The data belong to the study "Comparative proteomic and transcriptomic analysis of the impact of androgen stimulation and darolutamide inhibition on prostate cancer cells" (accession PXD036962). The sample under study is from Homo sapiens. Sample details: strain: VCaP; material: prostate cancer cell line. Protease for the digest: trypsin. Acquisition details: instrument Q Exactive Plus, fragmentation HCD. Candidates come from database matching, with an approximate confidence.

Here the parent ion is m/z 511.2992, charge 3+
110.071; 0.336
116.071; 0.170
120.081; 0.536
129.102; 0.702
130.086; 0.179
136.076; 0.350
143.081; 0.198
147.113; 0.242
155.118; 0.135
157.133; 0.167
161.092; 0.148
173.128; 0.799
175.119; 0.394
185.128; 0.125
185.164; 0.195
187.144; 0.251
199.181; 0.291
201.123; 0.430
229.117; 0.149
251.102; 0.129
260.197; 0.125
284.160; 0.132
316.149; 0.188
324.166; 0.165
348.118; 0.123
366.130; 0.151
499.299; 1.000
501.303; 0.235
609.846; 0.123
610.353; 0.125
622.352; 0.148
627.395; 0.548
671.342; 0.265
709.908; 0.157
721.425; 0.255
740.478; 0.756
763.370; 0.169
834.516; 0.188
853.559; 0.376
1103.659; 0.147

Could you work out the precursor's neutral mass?
It comes to 1530.876 Da, via (m/z − 1.00728) × 3.

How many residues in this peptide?
Number of residues: 13.

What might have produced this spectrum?
LSLDSYLLKPVQR 0.99

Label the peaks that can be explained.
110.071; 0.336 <?>
116.071; 0.170 <?>
120.081; 0.536 <?>
129.102; 0.702 <?>
130.086; 0.179 <?>
136.076; 0.350 <immonium Y>
143.081; 0.198 <?>
147.113; 0.242 <?>
155.118; 0.135 <?>
157.133; 0.167 <?>
161.092; 0.148 <?>
173.128; 0.799 <a2>
175.119; 0.394 <y1>
185.128; 0.125 <?>
185.164; 0.195 <?>
187.144; 0.251 <?>
199.181; 0.291 <?>
201.123; 0.430 <b2>
229.117; 0.149 <internal LD>
251.102; 0.129 <internal SY>
260.197; 0.125 <?>
284.160; 0.132 <?>
316.149; 0.188 <internal SLD>
324.166; 0.165 <?>
348.118; 0.123 <internal DSY-H2O>
366.130; 0.151 <internal DSY>
499.299; 1.000 <y4>
501.303; 0.235 <?>
609.846; 0.123 <y10 2+>
610.353; 0.125 <y10 2+ isotope>
622.352; 0.148 <?>
627.395; 0.548 <y5>
671.342; 0.265 <?>
709.908; 0.157 <y12 2+>
721.425; 0.255 <?>
740.478; 0.756 <y6>
763.370; 0.169 <?>
834.516; 0.188 <?>
853.559; 0.376 <y7>
1103.659; 0.147 <y9>